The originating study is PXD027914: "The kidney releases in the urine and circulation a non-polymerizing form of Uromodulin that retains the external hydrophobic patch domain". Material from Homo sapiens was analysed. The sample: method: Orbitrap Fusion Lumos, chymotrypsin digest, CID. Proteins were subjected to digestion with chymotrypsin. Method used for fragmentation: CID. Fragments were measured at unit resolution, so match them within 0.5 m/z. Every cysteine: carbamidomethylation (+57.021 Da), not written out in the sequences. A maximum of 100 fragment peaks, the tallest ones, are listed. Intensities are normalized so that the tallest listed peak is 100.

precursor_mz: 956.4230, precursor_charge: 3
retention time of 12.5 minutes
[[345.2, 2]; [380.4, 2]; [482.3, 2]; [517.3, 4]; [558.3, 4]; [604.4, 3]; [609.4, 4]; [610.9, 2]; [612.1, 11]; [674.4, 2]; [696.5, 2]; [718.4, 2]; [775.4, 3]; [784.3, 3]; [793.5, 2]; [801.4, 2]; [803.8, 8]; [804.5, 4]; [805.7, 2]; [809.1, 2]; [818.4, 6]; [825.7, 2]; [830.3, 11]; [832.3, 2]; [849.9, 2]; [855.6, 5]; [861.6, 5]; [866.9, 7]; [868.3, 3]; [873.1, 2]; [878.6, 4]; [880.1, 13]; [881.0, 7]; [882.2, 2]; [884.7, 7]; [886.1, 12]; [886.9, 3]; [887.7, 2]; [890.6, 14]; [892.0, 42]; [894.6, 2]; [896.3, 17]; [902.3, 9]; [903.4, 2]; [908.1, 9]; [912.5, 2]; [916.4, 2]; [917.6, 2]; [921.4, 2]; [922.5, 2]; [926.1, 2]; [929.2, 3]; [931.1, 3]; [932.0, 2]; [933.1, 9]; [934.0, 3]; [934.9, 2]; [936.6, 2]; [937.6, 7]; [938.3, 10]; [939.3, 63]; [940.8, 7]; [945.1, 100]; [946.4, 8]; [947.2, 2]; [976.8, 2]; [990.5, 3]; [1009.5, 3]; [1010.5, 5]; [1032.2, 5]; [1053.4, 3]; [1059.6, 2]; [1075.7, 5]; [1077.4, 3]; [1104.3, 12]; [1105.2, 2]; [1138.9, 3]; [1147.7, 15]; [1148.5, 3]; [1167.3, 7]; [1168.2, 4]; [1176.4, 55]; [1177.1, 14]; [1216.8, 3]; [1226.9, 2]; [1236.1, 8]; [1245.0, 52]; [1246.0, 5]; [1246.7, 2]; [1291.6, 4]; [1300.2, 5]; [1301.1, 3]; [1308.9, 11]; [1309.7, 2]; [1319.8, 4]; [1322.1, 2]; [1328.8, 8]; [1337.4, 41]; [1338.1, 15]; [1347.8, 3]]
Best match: GHGQHGSGSGQSPSPSRGRHGSGSGQSSSY
Assignment confidence: almost certain
PTMs: none
Elemental formula: C112H171N45O45
Share of listed intensity explained: 45%
Cleavages seen: 12 of 29
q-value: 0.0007
Organism: Homo sapiens
Observed mass: 2866.247 Da
Ion assignments: b(5) at 517.3; b(17)^2+ at 801.4; y(16)^2+ at 803.8; b(18)^2+ or y(26)^3+ at 830.3; y(28)^3+ at 892.0; y(18)^2+ or b(29)^3+ at 896.3; b(19)^2+ at 908.1; y(19)^2+ at 939.3; b(11) at 990.5; y(21)^2+ at 1032.2; y(11) at 1053.4; y(22)^2+ at 1075.7; y(23)^2+ at 1104.3; y(24)^2+ at 1147.7; y(25)^2+ at 1176.4; y(26)^2+ at 1245.0; y(27)^2+ at 1308.9; y(28)^2+ at 1337.4